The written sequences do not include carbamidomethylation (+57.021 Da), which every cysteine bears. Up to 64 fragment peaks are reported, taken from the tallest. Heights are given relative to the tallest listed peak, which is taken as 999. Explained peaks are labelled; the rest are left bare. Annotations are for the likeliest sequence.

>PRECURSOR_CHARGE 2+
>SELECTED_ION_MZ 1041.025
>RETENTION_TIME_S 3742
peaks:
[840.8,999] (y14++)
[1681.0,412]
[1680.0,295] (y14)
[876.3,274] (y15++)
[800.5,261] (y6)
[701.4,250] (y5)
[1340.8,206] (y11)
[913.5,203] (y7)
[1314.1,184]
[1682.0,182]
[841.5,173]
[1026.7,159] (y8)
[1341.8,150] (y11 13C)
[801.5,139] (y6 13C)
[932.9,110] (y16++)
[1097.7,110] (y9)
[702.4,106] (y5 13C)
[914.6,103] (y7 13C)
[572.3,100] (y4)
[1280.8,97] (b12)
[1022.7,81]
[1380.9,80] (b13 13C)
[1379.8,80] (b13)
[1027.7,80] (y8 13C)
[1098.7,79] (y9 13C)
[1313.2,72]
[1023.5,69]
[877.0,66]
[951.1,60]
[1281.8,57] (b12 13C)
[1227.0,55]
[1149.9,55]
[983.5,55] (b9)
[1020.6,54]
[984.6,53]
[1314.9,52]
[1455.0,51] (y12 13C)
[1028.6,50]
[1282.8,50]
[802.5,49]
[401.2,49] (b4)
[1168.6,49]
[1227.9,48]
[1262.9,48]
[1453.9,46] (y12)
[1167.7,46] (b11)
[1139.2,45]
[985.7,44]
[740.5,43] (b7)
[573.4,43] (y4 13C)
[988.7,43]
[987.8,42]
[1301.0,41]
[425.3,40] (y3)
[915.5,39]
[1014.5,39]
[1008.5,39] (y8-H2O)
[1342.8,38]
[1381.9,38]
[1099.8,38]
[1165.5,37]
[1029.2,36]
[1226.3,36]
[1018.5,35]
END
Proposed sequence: SELAPEINEALIVEFYSR via the M+1 peak
Assignment confidence: 0.75
Other possibilities: SELAPEIN(+0.98)EALIVEFYSR 0.10
The extra dalton could be deamidation or an isotope peak.
Source protein: Small ribosomal subunit protein uS4 (rpsD, P21466)
Taxon: Bacillus subtilis
Measured neutral mass: 2080.035 Da (M+1 peak)

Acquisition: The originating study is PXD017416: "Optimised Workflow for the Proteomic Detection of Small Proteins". Sample origin: Bacillus subtilis subsp. subtilis str. 168. Recorded for this sample: strain: 168 trp+; material: cells (intracellular proteins); extract: Arg-C digest; method: LTQ Orbitrap Elite, CID. Frag. method: CID. Low-resolution MS/MS; allow 0.5 m/z on fragment masses.